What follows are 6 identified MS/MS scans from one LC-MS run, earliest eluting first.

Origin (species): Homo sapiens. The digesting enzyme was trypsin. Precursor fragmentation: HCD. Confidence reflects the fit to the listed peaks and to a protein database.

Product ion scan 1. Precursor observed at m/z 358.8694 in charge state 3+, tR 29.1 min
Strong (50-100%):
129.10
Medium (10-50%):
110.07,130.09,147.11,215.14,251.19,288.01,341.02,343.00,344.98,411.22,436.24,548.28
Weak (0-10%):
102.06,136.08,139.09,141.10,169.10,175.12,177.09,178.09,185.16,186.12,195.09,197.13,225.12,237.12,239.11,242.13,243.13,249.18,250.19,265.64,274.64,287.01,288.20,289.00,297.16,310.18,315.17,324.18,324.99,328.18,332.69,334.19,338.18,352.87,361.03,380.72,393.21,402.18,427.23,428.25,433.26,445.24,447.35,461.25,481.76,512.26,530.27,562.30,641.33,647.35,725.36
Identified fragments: 147.11 y1 +K, 310.18 y2 +Y, 411.22 y3 +T, 548.28 y4 +H, 274.64 y4(2+), 647.35 y5 +V, 324.18 y5(2+), 380.72 y6(2+) +L, 445.24 y7(2+) +E, 186.12 b2 +GK, 315.17 b3 +E, 428.25 b4 +L, 332.69 b6(2+) +VH, 129.10 y1-18, 130.09 y1-17, 393.21 y3-18, 530.27 y4-18, 265.64 y4-18(2+), 436.24 y7-18(2+), 169.10 b2-17, 297.16 b3-18, 352.87 p-18(3+), 338.18 int. VHT, 402.18 int. HTY, 102.06 immonium E, 110.07 immonium H, 136.08 immonium Y
Leading candidate: GKELVHTYK, probability 0.99
Calculated mass: 1073.5869 Da
Source protein: phospholipase A2 inhibitor and Ly6/PLAUR domain-containing protein (PINLYP, A6NC86)

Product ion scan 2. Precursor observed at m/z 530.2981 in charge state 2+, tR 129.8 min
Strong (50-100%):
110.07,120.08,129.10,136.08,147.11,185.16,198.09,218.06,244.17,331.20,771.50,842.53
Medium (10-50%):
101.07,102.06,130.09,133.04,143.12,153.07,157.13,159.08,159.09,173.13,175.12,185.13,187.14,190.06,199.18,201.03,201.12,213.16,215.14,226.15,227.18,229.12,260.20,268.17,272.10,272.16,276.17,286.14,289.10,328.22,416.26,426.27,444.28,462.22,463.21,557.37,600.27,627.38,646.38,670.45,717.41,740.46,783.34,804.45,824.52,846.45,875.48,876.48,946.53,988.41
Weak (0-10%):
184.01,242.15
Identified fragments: 147.11 y1 +K, 244.17 y2 +P, 331.20 y3 +S, 444.28 y4 +L, 557.37 y5 +L, 670.45 y6 +L, 771.50 y7 +T, 842.53 y8 +A, 218.06 b2 +GC[Carbamidomethyl], 289.10 b3 +A, 129.10 y1-18, 130.09 y1-17, 226.15 y2-18, 426.27 y4-18, 824.52 y8-18, 190.06 a2, 328.22 int. TLL, 133.04 immonium C(cam)
Leading candidate: GC[Carbamidomethyl]ATLLLSPK, probability 0.99
Calculated mass: 1058.5794 Da
Source protein: Lamin tail domain-containing protein 2 (LMNTD2, Q8IXW0)

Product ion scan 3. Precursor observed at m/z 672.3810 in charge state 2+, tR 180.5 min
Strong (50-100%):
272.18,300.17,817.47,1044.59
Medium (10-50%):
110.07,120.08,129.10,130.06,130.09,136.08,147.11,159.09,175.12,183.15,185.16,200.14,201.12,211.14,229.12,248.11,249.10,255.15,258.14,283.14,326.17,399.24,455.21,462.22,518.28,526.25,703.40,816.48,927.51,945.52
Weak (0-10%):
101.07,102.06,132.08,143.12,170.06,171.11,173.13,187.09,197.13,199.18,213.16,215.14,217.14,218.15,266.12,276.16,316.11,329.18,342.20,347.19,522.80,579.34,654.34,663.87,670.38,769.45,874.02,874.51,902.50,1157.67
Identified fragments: 147.11 y1 +K, 276.16 y2 +E, 518.28 y4 +LE, 703.40 y6 +GK, 816.48 y7 +L, 945.52 y8 +E, 1044.59 y9 +V, 522.80 y9(2+), 1157.67 y10 +L, 579.34 y10(2+), 300.17 b2 +WL, 399.24 b3 +V, 129.10 y1-18, 130.09 y1-17, 258.14 y2-18, 927.51 y8-18, 272.18 a2, 663.87 p-17(2+), 143.12 int. LG-28, 171.11 int. LG, 185.16 int. LV-28, 201.12 int. VE-28, 213.16 int. LV, 229.12 int. VE, 342.20 int. LVE, 102.06 immonium E, 159.09 immonium W
Leading candidate: WLVELGKLEEK, probability 0.99
Calculated mass: 1342.7497 Da
Source protein: Schlafen-like protein 1 (SLFNL1, Q499Z3)

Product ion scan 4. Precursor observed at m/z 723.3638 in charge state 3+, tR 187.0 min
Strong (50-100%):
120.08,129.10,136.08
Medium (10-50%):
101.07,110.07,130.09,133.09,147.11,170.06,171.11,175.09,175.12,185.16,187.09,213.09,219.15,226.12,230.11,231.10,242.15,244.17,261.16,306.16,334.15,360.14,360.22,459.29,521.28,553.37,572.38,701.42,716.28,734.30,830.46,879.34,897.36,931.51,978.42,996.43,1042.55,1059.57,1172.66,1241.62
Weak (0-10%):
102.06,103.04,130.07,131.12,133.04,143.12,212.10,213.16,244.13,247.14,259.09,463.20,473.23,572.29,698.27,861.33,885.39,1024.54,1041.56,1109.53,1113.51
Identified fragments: 147.11 y1 +K, 261.16 y2 +N, 360.22 y3 +V, 459.29 y4 +V, 572.38 y5 +L, 701.42 y6 +E, 830.46 y7 +E, 931.51 y8 +T, 1059.57 y9 +Q, 1172.66 y10 +L, 230.11 b2 +TQ, 734.30 b8, 897.36 b9 +Y, 996.43 b10 +V, 129.10 y1-18, 130.09 y1-17, 244.13 y2-17, 1041.56 y9-18, 1042.55 y9-17, 521.28 y9-18(2+), 212.10 b2-18, 213.09 b2-17, 716.28 b8-18, 879.34 b9-18, 978.42 b10-18, 185.16 int. VL-28, 213.16 int. VL, 231.10 int. TE, 242.15 int. LQ, 259.09 int. EE, 360.14 int. TEE, 473.23 int. TEEL, 101.07 immonium Q, 102.06 immonium E, 136.08 immonium Y
Leading candidate: TQGGSQ[Deamidated]SSYVLQTEELVVNK, probability 0.85; or TQ[Deamidated]GGSQSSYVLQTEELVVNK, probability 0.10
Calculated mass: 2167.0645 Da
Source protein: Semenogelin-2 (SEMG2, Q02383)

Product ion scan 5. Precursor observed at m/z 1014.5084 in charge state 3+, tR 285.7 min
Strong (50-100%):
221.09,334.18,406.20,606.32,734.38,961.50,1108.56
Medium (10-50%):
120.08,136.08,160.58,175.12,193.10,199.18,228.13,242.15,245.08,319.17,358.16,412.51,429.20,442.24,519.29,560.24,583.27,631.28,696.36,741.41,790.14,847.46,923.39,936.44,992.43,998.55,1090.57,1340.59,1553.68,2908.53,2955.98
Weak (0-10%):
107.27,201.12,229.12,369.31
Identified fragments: 175.12 y1 +R, 319.17 y3 +GS, 406.20 y4 +S, 519.29 y5 +I, 606.32 y6 +S, 734.38 y7 +Q, 847.46 y8 +L, 961.50 y9 +N, 1108.56 y10 +F, 221.09 b2 +GY, 334.18 b3 +I, 1090.57 y10-18, 193.10 a2, 201.12 int. SL, 228.13 int. NL, 242.15 int. IQ, 245.08 int. DE, 120.08 immonium F, 136.08 immonium Y
Leading candidate: GYILGSVDEIIQSLDDNTFNLQSISGSR, probability 0.90
Calculated mass: 3040.4989 Da
Source protein: Dynein axonemal heavy chain 10 (DNAH10, Q8IVF4)

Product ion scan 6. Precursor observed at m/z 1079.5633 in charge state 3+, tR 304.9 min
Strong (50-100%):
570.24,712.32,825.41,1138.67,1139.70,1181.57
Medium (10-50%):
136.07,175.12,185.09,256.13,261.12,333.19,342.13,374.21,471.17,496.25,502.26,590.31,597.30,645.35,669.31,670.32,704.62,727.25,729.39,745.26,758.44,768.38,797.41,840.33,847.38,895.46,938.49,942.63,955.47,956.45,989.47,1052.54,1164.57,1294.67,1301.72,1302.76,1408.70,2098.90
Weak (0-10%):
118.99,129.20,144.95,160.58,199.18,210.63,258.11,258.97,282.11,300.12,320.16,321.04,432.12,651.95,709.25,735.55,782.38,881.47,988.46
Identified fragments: 175.12 y1 +R, 333.19 y3 +SA, 496.25 y4 +Y, 597.30 y5 +T, 712.32 y6 +D, 825.41 y7 +I, 938.49 y8 +I, 1052.54 y9 +N, 1181.57 y10 +E, 1294.67 y11 +L, 1408.70 y12 +N, 955.47 y16(2+), 895.46 b8, 1164.57 y10-17, 199.18 a2, 320.16 int. VYG, 342.13 int. PDE, 471.17 int. PDEE, 502.26 int. PYLQ, 570.24 int. PDEEV, 669.31 int. PDEEVV, 729.39 int. PYLQNL, 136.07 immonium Y
Leading candidate: LLPDEEVVVYGIPYLQNLENIIDTYSAR, probability 0.90
Calculated mass: 3235.6653 Da
Source protein: Membrane metallo-endopeptidase-like 1 (MMEL1, Q495T6)